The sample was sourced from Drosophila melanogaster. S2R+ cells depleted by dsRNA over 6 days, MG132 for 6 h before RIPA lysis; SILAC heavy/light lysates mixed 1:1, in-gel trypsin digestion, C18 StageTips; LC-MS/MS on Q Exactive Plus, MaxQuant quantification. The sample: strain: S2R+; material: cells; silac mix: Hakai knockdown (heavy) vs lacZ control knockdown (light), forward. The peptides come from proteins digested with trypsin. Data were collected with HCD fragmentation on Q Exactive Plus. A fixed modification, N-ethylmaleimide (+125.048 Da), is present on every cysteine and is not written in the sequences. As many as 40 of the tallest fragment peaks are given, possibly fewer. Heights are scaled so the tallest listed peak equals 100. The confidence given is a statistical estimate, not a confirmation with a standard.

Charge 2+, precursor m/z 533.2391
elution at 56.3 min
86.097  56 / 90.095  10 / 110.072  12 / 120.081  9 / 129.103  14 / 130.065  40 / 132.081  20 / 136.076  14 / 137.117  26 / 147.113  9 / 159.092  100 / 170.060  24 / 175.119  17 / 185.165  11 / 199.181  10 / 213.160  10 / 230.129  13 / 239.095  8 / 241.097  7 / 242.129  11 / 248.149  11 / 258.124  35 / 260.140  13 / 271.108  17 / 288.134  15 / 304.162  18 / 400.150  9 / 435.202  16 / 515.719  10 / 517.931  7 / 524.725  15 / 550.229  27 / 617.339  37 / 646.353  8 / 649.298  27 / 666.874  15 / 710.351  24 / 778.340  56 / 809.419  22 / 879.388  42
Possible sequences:
#1 WTEVDMER: almost certain
Formula: C45H68N12O16S; Theoretical neutral mass: 1064.4597 Da; Share of listed intensity explained: 41%; Cleavages seen: 7 of 7; Organism: Drosophila melanogaster; Precursor neutral mass: 1064.464 Da; Residues whose order the peaks leave open: none
Interpreted peaks: 175.119: y1+; 304.162: y2+; 435.202: y3+; 550.229: y4+; 649.298: y5+; 778.340: y6+; 879.388: y7+; 288.134: b2+; 260.140: a2+; 524.725: p-NH3++; 159.092: W immonium